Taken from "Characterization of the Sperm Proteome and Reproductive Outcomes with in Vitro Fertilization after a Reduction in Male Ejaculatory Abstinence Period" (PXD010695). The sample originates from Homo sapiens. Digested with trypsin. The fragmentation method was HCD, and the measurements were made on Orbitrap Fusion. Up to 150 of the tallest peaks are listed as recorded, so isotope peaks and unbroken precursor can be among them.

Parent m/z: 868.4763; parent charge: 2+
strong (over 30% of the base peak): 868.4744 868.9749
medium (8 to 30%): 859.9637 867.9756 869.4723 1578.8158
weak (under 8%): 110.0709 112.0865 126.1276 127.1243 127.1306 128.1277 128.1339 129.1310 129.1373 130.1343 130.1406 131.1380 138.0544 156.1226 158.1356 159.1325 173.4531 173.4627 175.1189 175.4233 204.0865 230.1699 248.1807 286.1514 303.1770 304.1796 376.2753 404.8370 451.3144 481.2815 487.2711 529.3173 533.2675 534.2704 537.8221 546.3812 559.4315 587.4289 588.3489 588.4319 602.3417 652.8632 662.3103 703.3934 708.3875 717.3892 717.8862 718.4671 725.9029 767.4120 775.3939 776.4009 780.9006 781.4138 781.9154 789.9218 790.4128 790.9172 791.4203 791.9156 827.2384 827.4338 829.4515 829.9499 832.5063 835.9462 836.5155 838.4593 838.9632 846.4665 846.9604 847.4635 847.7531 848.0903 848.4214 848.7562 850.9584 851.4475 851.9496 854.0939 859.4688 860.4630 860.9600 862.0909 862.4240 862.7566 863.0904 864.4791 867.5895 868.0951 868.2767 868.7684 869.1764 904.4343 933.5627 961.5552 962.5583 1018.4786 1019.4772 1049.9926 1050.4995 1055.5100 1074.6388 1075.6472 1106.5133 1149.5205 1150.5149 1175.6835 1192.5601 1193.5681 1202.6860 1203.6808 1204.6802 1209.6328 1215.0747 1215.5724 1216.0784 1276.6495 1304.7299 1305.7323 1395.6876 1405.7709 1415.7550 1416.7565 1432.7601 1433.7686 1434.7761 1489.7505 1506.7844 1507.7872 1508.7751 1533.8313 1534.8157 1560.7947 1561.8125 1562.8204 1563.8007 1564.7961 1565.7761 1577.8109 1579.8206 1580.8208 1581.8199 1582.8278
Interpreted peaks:
mz,ion
112.0865,R-NH3 immonium
126.1276,reporter ion
127.1243,reporter ion
127.1306,reporter ion
128.1277,reporter ion
128.1339,reporter ion
129.1310,reporter ion
129.1373,reporter ion
130.1343,reporter ion
130.1406,reporter ion
131.1380,reporter ion
175.1189,y1
230.1699,cleaved tag
286.1514,y2-NH3
303.1770,y2
304.1796,y2 isotope
533.2675,y4
534.2704,y4 isotope
537.8221,b5²⁺
559.4315,a1
587.4289,b1
588.4319,b1 isotope
602.3417,b6²⁺
652.8632,b7²⁺
662.3103,y5
708.3875,b8-H2O²⁺
717.3892,b8²⁺
717.8862,b8²⁺ isotope
718.4671,b2
775.3939,y6
776.4009,y6 isotope
781.4138,b9²⁺
781.9154,b9²⁺ isotope
832.5063,b3
859.4688,parent-H2O²⁺
859.9637,parent-NH3²⁺
860.4630,parent-NH3²⁺ isotope
860.9600,parent-NH3²⁺ 2nd isotope
868.4744,parent²⁺
868.9749,parent²⁺ isotope
869.4723,parent²⁺ 2nd isotope
904.4343,y7
933.5627,a4
961.5552,b4
962.5583,b4 isotope
1018.4786,y8
1019.4772,y8 isotope
1074.6388,b5
1075.6472,b5 isotope
1149.5205,y9
1150.5149,y9 isotope
1175.6835,a6
1203.6808,b6
1204.6802,b6 isotope
1304.7299,b7
1305.7323,b7 isotope
1405.7709,a8
1415.7550,b8-H2O
1416.7565,b8-H2O isotope
1433.7686,b8
1434.7761,b8 isotope
Best candidate: (tmt)-K(tmt)MNELETEQR 0.99
PTMs: a TMT 6/10/11-plex tag on the N-terminus and a TMT 6/10/11-plex tag on K1 | Bonds covered: 9 of 9 | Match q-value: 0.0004 | Protein match: Protein Hook homolog 1 (HOOK1, Q9UJC3) | Protein positions: 502-511 | Protein's organism: Homo sapiens | Observed mass: 1734.938 Da | Order taken from the database: none